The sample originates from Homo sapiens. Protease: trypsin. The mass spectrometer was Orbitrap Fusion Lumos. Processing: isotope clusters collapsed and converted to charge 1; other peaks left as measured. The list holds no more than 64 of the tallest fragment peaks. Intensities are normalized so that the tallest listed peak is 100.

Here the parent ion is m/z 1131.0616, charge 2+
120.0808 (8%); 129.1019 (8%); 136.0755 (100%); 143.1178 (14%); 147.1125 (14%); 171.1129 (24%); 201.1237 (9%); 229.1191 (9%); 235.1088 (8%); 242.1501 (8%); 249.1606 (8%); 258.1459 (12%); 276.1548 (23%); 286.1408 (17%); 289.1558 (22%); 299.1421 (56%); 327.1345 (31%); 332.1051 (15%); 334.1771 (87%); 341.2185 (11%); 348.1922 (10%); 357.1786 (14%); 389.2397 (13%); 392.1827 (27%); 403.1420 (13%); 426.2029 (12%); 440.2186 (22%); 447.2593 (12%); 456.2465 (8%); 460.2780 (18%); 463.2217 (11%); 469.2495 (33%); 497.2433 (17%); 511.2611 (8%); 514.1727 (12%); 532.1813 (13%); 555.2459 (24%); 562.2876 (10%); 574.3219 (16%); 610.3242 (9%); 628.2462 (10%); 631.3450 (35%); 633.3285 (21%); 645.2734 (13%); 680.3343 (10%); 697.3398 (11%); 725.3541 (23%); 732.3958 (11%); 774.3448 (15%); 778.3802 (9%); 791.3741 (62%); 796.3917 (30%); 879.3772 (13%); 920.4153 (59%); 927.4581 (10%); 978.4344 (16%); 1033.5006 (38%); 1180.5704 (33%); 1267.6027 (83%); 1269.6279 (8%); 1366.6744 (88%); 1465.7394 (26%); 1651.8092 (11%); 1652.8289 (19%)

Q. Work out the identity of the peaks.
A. y1 (147.1125); y2 (276.1548); y3 (389.2397); y4 (460.2780); y5 (574.3219); y6 (631.3450); y7 (791.3741); y8 (920.4153); y9 (1033.5006); y10 (1180.5704); y11 (1267.6027); y12 (1366.6744); y13 (1465.7394); y15 (1651.8092); b2 (171.1129); b3 (334.1771); b4 (497.2433); b5 (610.3242); b6 (725.3541); b7 (796.3917); y1-H2O (129.1019); y2-H2O (258.1459); y7-NH3 (774.3448); b7-H2O (778.3802); a2 (143.1178); a4 (469.2495); int. LD-CO (201.1237); int. LD (229.1191); int. SF (235.1088); int. DAV (286.1408); int. YY-CO (299.1421); int. YY (327.1345); int. C(cam)GN (332.1051); int. SFI (348.1922); int. YLD (392.1827); int. C(cam)GNA (403.1420); int. VYY (426.2029); int. YYL (440.2186); int. VSFI (447.2593); int. YLDA (463.2217); int. YYLD (555.2459); F immonium (120.0808); Y immonium (136.0755)

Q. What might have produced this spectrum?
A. AVYYLDAVVSFIEC(cam)GNALEK
Certainty: almost certain

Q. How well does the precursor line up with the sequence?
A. The calculated m/z equals 1131.0616; accordingly, the error equals 0.0 ppm.

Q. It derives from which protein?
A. AF4/FMR2 family member 4 (AFF4, Q9UHB7), residues 939 to 958.